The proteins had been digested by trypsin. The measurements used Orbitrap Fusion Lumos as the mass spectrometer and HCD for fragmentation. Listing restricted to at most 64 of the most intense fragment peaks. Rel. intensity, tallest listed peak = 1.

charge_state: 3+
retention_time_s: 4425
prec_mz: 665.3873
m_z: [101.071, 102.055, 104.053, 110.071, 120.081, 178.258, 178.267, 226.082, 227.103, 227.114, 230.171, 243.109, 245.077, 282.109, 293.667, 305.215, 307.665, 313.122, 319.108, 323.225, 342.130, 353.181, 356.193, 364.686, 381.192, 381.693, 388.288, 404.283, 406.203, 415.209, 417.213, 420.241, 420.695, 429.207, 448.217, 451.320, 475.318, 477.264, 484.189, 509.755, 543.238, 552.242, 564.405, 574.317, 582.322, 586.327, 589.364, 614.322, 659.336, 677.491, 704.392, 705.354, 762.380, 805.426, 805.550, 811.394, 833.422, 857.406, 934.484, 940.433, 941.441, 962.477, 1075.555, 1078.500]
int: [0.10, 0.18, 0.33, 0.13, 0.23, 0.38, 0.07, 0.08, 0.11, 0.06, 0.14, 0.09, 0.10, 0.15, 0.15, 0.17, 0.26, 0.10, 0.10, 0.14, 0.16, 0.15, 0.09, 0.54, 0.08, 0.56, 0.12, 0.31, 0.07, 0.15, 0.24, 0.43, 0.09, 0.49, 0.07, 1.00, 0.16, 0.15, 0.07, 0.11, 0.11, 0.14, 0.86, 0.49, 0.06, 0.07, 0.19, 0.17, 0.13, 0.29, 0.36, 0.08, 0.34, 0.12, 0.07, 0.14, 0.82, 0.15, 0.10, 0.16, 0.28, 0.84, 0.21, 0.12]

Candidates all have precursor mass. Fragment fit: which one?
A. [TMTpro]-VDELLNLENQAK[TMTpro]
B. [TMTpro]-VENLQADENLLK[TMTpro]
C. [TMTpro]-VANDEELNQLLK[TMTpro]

Option C. Matched b and y ion counts: 2 for A, 4 for B and 11 for C.

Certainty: 99%
Peak assignments: 101.071: imm. Q, 102.055: imm. E, 305.215: whole tag, 356.193: int LNQ, 404.283: b(1), 451.320: y(1), 475.318: b(2), 564.405: y(2), 589.364: b(3), 677.491: y(3), 704.392: b(4), 805.550: y(4), 833.422: b(5), 934.484: a(6), 962.477: b(6), 1075.555: b(7)